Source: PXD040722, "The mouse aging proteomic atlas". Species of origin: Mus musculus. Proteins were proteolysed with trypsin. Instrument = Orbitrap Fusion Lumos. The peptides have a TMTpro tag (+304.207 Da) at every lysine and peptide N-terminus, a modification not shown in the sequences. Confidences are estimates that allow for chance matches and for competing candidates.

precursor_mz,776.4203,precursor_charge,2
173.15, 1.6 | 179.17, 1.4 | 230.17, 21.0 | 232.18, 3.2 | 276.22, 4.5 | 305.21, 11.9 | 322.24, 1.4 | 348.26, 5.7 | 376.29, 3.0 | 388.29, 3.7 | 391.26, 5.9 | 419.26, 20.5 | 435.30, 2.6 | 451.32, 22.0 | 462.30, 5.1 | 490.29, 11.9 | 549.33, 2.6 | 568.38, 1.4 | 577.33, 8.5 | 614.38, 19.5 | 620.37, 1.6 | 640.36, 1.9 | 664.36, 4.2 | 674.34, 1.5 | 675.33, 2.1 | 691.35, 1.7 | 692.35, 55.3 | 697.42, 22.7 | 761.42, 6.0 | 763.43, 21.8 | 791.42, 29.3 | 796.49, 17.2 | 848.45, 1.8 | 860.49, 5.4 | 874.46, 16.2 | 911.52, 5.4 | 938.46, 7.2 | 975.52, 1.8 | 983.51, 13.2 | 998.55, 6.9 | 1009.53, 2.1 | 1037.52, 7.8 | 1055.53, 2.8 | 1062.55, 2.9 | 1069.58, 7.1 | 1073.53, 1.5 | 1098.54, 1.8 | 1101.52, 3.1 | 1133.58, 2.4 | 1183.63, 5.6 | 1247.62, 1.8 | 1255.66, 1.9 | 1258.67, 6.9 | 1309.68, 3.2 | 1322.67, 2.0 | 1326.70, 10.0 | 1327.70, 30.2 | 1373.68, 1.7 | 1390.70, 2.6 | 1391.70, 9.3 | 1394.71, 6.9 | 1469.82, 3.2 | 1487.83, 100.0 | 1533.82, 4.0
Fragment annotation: 451.32: y1 +K; 614.38: y2 +Y; 761.42: y3 +M(+15.99); 860.49: y4 +V; 975.52: y5 +D; 1062.55: y6 +S; 1133.58: y7 +A; 419.26: b1 +N; 490.29: b2 +A; 577.33: b3 +S; 692.35: b4 +D; 791.42: b5 +V; 938.46: b6 +M(+15.99); 1101.52: b7 +Y; 697.42: y3-CH4SO; 796.49: y4-CH4SO; 911.52: y5-CH4SO; 998.55: y6-CH4SO; 1069.58: y7-CH4SO; 674.34: b4-H2O; 675.33: b4-NH3; 874.46: b6-CH4SO; 1037.52: b7-CH4SO; 391.26: a1; 462.30: a2; 549.33: a3; 664.36: a4; 763.43: a5; 1073.53: a7; 305.21: tag ion
Leading candidate: NASDVM(+15.99)YK
Certainty: firm
PTMs: oxidation on M6
Intensity explained: 56%
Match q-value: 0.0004
Protein: Nebulin (Neb, A0A571BF58)
Species: Mus musculus
Neutral mass: 1550.826 Da
Residues the ladder does not order: none